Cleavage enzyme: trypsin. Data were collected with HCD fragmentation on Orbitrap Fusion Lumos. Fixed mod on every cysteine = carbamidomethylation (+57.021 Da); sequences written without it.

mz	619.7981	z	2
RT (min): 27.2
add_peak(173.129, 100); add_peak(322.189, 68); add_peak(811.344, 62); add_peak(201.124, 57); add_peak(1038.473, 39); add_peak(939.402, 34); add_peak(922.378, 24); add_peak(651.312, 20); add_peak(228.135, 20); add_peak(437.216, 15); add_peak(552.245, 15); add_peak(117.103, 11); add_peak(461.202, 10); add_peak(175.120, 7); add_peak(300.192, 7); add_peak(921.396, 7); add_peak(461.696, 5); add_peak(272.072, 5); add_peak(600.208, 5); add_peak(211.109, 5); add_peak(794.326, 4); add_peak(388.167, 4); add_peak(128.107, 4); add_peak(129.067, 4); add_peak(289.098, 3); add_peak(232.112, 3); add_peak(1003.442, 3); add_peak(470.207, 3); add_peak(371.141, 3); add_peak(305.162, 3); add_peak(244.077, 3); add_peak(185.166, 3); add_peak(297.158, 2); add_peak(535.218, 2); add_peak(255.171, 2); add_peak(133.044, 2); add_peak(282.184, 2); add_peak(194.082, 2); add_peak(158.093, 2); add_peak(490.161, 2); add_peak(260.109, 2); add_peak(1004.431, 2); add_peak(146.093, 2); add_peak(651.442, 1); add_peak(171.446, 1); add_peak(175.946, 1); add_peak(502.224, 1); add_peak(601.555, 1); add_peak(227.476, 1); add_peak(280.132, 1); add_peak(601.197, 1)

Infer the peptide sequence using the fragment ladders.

Precursor m/z 619.7981 at 2+ works out to 1237.582 Da neutral mass.

With water plus a proton (19.018) as the starting point, the y ladder from the C-terminus reads:
y1 175.120: +156.102 = R
y2 322.189: +147.069 = F
y3 437.216: +115.027 = D
y4 552.245: +115.029 = tentatively D
y5 651.312: +99.067 = V
y6 811.344: +160.032 = C(+57.02)
y7 939.402: +128.058 = Q
y8 1038.473: +99.071 = V
The gap from the last y ion to the whole peptide (MH+) is 200.12, which corresponds to perhaps L/I + S, or T + V (order unknown)

Reading from the N-terminal end, the b series starts at a proton (1.007):
b2 201.124: +200.117 = perhaps L/I + S, or T + V (order unknown)
b3 300.192: +99.068 = V

What the steps support is <200.117>VQCV<115.029>DFR; they leave the rest open.

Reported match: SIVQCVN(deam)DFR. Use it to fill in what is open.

- SI: calculated 200.116, observed 200.117
- N(deam): calculated 115.027, observed 115.029
Peptide mass: 1237.576 Da (calculated).

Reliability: 99%
Peak assignments: a2 (173.129); y2 (322.189); y6 (811.344); b2 (201.124); y8 (1038.473); y7 (939.402); y7-NH3 (922.378); y5 (651.312); int. VQ (228.135); y3 (437.216); y4 (552.245); y7-H2O++ (461.202); y1 (175.120); b3 (300.192); y7-H2O (921.396); y7-NH3++ (461.696); int. VQC (388.167); int. QC (289.098); int. CV-CO (232.112); y7++ (470.207); y2-NH3 (305.162); y4-NH3 (535.218); imm(C(cam)) (133.044); b3-H2O (282.184); y1-NH3 (158.093); int. CVN(deam)D (490.161); int. CV (260.109)